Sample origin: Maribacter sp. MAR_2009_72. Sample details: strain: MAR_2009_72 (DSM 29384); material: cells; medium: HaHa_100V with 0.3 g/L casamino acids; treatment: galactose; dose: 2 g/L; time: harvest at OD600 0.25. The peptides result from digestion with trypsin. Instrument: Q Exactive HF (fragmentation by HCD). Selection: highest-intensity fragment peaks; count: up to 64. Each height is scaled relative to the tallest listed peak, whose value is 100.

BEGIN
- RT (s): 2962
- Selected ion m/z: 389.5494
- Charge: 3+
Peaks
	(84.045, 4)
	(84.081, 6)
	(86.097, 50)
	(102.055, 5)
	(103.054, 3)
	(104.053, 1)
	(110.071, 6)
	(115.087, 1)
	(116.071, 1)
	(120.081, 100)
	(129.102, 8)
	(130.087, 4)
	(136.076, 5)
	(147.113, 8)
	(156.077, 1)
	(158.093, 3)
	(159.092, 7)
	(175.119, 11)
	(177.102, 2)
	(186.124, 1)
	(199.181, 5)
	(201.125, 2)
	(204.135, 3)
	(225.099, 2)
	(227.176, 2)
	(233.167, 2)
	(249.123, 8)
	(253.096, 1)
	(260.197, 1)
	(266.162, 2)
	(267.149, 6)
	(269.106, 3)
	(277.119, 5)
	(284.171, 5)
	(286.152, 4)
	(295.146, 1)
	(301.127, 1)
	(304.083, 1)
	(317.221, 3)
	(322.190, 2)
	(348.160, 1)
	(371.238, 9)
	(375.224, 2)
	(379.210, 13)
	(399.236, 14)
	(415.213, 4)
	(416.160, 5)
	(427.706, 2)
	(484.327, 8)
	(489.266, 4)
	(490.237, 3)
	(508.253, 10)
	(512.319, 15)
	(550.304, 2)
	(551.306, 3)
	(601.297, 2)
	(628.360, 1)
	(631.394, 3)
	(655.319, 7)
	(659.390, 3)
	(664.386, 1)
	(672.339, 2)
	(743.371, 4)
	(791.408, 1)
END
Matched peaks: 120.081 F immonium, 86.097 L/I immonium, 512.319 b4+, 399.236 b3+, 379.210 y3+, 175.119 y1+, 508.253 y4+, 371.238 a3+, 484.327 a4+, 249.123 internal FE-CO, 655.319 y5+, 277.119 internal FE, 199.181 internal LI-CO, 102.055 E immonium, 84.045 E-H2O immonium, 286.152 b2+, 659.390 b5+, 490.237 y4-H2O+, 631.394 a5+, 158.093 y1-NH3+, 227.176 internal LI, 322.190 y2+
Best match: RELIFEGFR (prob. 99%)
Modifications: none
Formula: C54H83N15O14
Precursor mass error: +1.7 ppm
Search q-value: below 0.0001
Order not shown by the fragments: R1-E2